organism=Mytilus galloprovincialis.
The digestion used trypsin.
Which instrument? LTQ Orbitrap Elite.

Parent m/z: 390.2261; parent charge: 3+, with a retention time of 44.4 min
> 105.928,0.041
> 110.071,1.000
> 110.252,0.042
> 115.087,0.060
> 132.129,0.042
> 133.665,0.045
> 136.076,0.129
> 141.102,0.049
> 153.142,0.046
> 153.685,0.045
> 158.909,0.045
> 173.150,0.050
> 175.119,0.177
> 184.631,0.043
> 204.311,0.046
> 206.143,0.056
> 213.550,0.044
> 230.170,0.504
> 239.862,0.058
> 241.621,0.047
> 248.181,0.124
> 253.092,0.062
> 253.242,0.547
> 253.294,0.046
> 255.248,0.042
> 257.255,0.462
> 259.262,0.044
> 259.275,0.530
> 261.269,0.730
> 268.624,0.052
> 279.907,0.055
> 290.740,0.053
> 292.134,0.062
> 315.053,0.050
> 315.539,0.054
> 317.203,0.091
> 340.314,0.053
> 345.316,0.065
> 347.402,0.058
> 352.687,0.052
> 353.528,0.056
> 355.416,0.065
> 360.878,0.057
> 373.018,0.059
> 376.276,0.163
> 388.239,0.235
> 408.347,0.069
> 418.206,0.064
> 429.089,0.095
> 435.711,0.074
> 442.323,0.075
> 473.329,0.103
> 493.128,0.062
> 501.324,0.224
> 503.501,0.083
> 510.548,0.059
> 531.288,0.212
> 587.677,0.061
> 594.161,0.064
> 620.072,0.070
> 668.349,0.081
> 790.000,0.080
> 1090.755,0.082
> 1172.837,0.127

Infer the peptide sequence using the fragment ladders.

In neutral form, the 3+ precursor at m/z 390.2261 has a mass of 1167.656 Da.

The y series is read from the C-terminus and starts from water plus a proton (19.018):
y1 175.119: +156.101 = R
y3 418.206: +243.087 = a gap, perhaps D + Q, or E + N, or G + W
y4 531.288: +113.082 = L/I
y5 668.349: +137.061 = H
Delta mass, final y ion to intact peptide (MH+): 500.31 = a gap of unknown composition

b ladder from the N-terminus, baseline proton = 1.007:
b1 317.203: +316.196 = S with the terminal +229.16
b2 388.239: +71.036 = A
b3 501.324: +113.085 = L/I

Reading, N- to C-terminus: (+229.16)-SALHL<gap 243.087>R (unresolved stretches are given as masses). L = Leu or Ile.

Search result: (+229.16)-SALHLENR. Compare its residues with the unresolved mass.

243.087 Da is EN, whose residues add up to 243.086.
Calculated mass 1167.656 Da; observed 1167.656 Da.

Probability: 0.99
Interpreted peaks: imm H 110.071 | tag ion 230.170 | b2 388.239 | b3 501.324 | y4 531.288 | y1 175.119 | a3 473.329 | b1 317.203 | y5 668.349 | y3 418.206